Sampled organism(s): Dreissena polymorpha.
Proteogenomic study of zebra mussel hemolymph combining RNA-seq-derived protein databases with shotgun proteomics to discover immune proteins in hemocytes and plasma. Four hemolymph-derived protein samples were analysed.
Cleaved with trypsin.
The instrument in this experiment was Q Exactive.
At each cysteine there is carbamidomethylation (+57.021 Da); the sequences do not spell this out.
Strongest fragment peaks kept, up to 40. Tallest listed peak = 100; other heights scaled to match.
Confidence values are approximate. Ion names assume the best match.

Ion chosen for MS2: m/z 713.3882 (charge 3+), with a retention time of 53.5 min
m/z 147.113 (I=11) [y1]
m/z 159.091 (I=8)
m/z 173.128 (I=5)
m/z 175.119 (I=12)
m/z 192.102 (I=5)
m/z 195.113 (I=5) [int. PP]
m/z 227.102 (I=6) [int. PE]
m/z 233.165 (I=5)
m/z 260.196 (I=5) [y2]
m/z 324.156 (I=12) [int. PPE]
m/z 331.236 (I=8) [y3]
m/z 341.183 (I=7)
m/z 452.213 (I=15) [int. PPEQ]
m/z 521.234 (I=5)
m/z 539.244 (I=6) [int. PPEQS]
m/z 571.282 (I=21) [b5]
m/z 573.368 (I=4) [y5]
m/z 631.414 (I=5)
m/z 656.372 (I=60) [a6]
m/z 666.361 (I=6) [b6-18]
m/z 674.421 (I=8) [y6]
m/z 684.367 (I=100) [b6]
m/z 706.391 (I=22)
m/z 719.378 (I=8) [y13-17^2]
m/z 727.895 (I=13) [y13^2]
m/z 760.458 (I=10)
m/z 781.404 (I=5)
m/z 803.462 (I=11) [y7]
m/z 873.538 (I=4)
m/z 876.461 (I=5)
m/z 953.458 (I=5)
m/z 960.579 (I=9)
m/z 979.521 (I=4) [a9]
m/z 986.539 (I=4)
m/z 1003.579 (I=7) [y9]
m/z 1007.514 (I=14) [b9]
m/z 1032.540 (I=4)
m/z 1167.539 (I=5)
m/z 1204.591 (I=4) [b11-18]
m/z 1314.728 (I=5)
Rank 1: EREVGIPPEQSLETAK[+43.0058]AIK [probable, 85%]
Mods: carbamylation on K16
Chemical formula: C92H156N26O32
Explained intensity: 71%
Bond coverage: 10 of 18
Precursor neutral mass: 2137.143 Da